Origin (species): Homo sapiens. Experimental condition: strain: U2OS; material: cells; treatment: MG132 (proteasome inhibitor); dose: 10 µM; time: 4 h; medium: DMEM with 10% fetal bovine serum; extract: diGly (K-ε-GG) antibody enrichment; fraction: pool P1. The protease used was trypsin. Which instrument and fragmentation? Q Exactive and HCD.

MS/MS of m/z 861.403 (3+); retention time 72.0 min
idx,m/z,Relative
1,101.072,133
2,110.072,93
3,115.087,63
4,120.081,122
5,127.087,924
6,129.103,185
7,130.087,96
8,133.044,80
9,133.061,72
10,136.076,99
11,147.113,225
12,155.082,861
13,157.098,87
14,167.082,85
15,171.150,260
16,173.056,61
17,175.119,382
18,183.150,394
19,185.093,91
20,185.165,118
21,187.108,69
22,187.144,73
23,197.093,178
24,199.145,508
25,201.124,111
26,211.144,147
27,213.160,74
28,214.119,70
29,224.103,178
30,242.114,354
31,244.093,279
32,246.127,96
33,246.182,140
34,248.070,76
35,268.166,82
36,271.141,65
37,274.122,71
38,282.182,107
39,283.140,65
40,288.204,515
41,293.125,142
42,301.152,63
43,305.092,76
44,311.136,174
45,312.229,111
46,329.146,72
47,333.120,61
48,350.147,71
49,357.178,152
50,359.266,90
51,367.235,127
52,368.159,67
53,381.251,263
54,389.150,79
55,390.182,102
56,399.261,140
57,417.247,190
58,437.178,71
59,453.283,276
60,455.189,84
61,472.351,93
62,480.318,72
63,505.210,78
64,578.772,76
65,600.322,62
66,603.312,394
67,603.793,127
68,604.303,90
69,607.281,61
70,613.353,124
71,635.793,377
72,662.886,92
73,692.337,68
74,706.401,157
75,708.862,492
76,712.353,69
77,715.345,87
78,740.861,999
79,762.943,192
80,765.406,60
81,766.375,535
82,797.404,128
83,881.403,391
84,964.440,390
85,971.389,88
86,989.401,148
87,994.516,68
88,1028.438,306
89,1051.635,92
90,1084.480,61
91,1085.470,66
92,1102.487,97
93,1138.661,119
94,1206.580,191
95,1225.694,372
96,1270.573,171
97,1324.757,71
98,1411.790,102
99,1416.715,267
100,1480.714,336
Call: GPSSGSC[Carbamidomethyl]IDQLPIK[GG]M[Oxidation]DYGEELR
Posterior probability: 0.99
Not ruled out: none close
PTMs: carbamidomethylation on C7, a diglycine remnant of ubiquitin on K14 and oxidation on M15 | Intensity explained: 68% | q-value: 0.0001 | Source protein: Synaptotagmin-11 (SYT11, Q9BT88) | Residues: 112-133 | Protein's organism: Homo sapiens | Precursor neutral mass: 2581.187 Da
Assignments: 175.12 is y1, 288.20 is y2, 417.25 is y3, 603.31 is y5, 766.38 is y6, 881.40 is y7, 1028.44 is y8, 1270.57 is y9, 635.79 is y9 2+, 692.34 is y10 2+, 1480.71 is y11, 740.86 is y11 2+, 797.40 is y12 2+, 155.08 is b2, 242.11 is b3, 329.15 is b4, 989.40 is b10, 1102.49 is b11, 964.44 is y8-CH4SO, 1206.58 is y9-CH4SO, 603.79 is y9-CH4SO 2+, 1416.72 is y11-CH4SO, 708.86 is y11-CH4SO 2+, 765.41 is y12-CH4SO 2+, 224.10 is b3-H2O, 311.14 is b4-H2O, 368.16 is b5-H2O, 455.19 is b6-H2O, 971.39 is b10-H2O, 1084.48 is b11-H2O, 1085.47 is b11-NH3, 127.09 is a2, 214.12 is a3, 301.15 is a4, 157.10 is internal PS-CO, 167.08 is internal PS-H2O, 183.15 is internal LP-CO, 185.09 is internal PS, 211.14 is internal LP, 244.09 is internal DQ, 246.13 is internal C[Carbamidomethyl]I-CO, 248.07 is internal SC[Carbamidomethyl], 274.12 is internal C[Carbamidomethyl]I, 305.09 is internal GSC[Carbamidomethyl], 357.18 is internal IDQ, 389.15 is internal C[Carbamidomethyl]ID, 390.18 is internal K[GG]M[Oxidation], 453.28 is internal PIK[GG], 505.21 is internal K[GG]M[Oxidation]D, 600.32 is internal PIK[GG]M[Oxidation], 715.35 is internal PIK[GG]M[Oxidation]D, 101.07 is Imm-Q, 133.04 is Imm-C(cam), 136.08 is Imm-Y
Likely co-fragmented peptide: VVLSVSSGGQHTVLLVK (2+, m/z 862.01): 147.11 is y1, 199.15 is b2, 246.18 is y2, 312.23 is b3, 359.27 is y3, 399.26 is b4, 472.35 is y4, 1051.64 is y10, 1138.66 is y11, 1225.69 is y12, 1324.76 is y13, 1411.79 is y14